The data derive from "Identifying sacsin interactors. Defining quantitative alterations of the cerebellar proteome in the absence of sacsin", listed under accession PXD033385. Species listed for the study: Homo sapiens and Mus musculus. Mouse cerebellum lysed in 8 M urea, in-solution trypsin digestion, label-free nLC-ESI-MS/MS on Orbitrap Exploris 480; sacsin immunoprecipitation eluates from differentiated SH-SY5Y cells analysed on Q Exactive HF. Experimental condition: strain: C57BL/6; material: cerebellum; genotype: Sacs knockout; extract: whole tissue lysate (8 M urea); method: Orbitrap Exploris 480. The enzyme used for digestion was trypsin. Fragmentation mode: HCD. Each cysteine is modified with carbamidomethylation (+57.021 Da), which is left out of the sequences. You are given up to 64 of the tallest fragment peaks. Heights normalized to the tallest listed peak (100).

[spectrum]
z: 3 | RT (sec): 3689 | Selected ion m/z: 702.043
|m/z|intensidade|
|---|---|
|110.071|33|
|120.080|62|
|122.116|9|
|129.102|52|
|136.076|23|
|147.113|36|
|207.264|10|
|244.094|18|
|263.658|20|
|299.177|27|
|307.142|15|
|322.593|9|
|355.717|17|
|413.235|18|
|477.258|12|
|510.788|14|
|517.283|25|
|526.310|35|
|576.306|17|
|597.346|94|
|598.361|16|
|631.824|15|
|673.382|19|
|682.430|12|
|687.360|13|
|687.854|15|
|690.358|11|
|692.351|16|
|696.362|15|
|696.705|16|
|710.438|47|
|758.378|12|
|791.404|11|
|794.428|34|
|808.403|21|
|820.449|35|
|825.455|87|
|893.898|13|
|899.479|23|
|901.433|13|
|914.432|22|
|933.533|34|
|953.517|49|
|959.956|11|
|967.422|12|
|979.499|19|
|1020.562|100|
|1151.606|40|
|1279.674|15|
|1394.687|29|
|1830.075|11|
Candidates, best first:
#1 RGALQAIDQMSLFRPLCK - 0.99
Modifications: only the fixed ones | Molecular formula: C91H154N28O25S2 | Matched intensity: 77% | Protein: 2-hydroxyacyl-CoA lyase 2 (Ilvbl, Q8BU33) | Residues: 157-174 | Measured neutral mass: 2103.107 Da | Order taken from the database: R1-Q5, P15-L16
Ion assignments: {"immonium F": 120.080, "y1-H2O": 129.102, "y1": 147.113, "internal DQ": 244.094, "b5++": 263.658, "b6++": 299.177, "y2": 307.142, "b7++": 355.717, "b8++": 413.235, "b9++": 477.258, "y8++": 510.788, "y4": 517.283, "b5": 526.310, "y9++": 576.306, "b6": 597.346, "y10-NH3++": 631.824, "y5": 673.382, "parent-NH3+++": 696.362, "b7": 710.438, "b14++": 794.428, "y6": 820.449, "b8": 825.455, "b16++": 899.479, "y7": 933.533, "b9": 953.517, "b17++": 979.499, "y8": 1020.562, "y9": 1151.606, "y10": 1279.674, "y11": 1394.687}